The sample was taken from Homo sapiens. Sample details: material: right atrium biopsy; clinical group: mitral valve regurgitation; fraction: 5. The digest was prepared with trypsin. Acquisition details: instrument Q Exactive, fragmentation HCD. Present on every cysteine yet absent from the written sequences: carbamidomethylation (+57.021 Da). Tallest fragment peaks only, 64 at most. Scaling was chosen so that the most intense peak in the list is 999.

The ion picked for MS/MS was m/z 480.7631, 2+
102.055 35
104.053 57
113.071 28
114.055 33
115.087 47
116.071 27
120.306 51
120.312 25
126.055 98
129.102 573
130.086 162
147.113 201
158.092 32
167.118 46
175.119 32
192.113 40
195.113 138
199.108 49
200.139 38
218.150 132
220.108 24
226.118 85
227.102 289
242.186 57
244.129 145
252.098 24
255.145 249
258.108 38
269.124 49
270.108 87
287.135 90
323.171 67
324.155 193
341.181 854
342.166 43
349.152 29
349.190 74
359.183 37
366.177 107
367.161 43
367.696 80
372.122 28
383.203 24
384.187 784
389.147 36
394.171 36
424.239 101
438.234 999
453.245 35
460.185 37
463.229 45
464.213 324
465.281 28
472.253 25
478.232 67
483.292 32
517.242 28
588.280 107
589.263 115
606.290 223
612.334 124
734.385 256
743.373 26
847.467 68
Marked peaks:
- y1 +K, 147.113
- y2 +A, 218.150
- y3 +M, 349.190
- y4 +E, 478.232
- y5 +Q, 606.290
- y6 +K, 734.385
- y6(2+), 367.696
- y7 +L, 847.467
- y7(2+), 424.239
- b1 +(+42.01)-A, 114.055
- b4 +LKQ, 483.292
- b5 +E, 612.334
- b6 +M, 743.373
- y1-H2O, 129.102
- y1-NH3, 130.086
- y2-H2O, 200.139
- y5-H2O, 588.280
- y5-NH3, 589.263
- y6-NH3(2+), 359.183
- b4-H2O, 465.281
- precursor-NH3(2+), 472.253
- int(QEM), 389.147
- int(QEMA), 460.185
- int(KQEM), 517.242
- immonium E, 102.055
- immonium M, 104.053
Ranked matches:
1. (+42.01)-ALKQEMAK (99%)
Modifications: acetylation on the N-terminus | Formula: C41H73N11O13S | Monoisotopic mass: 959.5110 Da | Precursor error: +0.7 ppm | Cleavages seen: 7 of 7 | Protein match: Ethylmalonyl-CoA decarboxylase (ECHDC1, Q9NTX5) | Residues: 2-9 | Protein's organism: Homo sapiens | Precursor neutral mass: 959.512 Da | Residues the ladder does not order: none